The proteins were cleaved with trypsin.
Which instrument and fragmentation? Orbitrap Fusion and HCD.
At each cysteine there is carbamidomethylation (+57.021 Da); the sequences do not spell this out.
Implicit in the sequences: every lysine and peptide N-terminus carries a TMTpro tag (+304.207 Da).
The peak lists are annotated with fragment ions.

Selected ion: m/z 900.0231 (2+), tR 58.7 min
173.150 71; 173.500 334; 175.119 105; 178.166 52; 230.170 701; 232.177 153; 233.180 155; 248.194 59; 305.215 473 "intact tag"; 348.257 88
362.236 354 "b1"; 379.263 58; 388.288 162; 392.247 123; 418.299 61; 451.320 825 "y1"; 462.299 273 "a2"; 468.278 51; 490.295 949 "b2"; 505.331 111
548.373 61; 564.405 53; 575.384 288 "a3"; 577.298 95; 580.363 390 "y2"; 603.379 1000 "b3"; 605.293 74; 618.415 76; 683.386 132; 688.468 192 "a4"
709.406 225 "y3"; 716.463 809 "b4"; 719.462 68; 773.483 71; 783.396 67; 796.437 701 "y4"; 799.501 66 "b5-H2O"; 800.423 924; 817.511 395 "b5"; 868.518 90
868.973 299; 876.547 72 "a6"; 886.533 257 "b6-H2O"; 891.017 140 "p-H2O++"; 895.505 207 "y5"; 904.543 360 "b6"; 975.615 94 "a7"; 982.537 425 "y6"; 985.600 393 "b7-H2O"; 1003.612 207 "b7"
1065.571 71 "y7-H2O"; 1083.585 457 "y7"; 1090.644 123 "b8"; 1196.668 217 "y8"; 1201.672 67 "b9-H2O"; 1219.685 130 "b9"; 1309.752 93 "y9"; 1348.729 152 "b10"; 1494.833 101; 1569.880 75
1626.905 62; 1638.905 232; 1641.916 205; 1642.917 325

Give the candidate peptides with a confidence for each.
GQLLTSVSEEK 99%

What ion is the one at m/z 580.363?
The signal at m/z 580.363 corresponds to y2, namely the last 2 residues (EK), charge 1+.